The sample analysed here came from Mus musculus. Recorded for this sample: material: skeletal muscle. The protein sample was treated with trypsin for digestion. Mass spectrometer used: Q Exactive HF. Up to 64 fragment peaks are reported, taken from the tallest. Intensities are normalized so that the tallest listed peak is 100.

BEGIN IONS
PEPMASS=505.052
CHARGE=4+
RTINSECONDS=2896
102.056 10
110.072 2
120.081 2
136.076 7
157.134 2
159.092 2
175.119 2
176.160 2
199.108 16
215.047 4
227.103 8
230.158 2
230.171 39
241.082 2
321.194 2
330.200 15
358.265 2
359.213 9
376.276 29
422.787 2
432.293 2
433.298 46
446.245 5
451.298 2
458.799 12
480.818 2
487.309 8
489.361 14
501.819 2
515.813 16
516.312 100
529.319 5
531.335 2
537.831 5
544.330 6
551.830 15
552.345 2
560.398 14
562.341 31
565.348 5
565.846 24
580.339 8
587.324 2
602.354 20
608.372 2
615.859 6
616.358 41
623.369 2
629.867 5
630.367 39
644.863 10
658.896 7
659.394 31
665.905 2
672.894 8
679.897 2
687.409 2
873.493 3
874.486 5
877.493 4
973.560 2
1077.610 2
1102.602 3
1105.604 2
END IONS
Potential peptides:
1. (+229.16)-ESLK(+229.16)DVEVPEGK(+229.16)	very strong, 99%
Formula: C81[13C]12H156N17[15N]3O28; Monoisotopic mass: 2016.1712 Da; Explained intensity: 63%; Bond coverage: 10 of 11; Protein's organism: Mus musculus; Observed mass: 2016.179 Da
Peak assignments:
- 376.276: y1
- 433.298: y2
- 562.341: y3
- 659.394: y4
- 330.200: y4^2
- 359.213: b1
- 446.245: b2
- 458.799: b4^2
- 516.312: b5^2
- 565.846: b6^2
- 630.367: b7^2
- 679.897: b8^2
- 358.265: y1-H2O
- 544.330: y3-H2O
- 321.194: y4-H2O^2
- 531.335: a3
- 199.108: int(PE-CO)
- 227.103: int(PE)
- 102.056: Imm-E
- 230.171: whole tag